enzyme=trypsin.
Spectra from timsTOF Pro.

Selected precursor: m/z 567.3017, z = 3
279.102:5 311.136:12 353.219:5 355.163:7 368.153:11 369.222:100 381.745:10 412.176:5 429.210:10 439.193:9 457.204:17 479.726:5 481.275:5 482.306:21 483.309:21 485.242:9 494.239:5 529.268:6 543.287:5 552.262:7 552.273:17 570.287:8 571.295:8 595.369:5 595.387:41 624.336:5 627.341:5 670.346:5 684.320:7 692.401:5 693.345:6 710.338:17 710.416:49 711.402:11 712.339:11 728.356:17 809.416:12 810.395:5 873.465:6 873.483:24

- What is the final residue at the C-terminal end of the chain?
  Arginine, symbol R.

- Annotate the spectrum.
  y3 = 369.222, y4 = 482.306, y5 = 595.387, y6 = 710.416, y7 = 873.483, b5 = 457.204, b6 = 570.287, b8 = 728.356, y6-H2O = 692.401, b3-H2O = 311.136, b4-H2O = 368.153, b5-H2O = 439.193, b6-H2O = 552.273, b8-H2O = 710.338, b9-H2O = 809.416, b9-NH3 = 810.395, a5 = 429.210

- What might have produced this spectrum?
  EAQGAIGTVYDLLPPR
Confidence: 99%

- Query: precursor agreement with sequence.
  The calculated m/z comes out at 567.3053, for an error of -6.4 ppm.

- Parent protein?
  Pseudouridine synthase (Amuc_0242, B2UMD6), residues 88 to 103.

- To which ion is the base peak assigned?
  The peak at m/z 369.222 is assigned to y3, which represents the last 3 residues (PPR), charge 1+.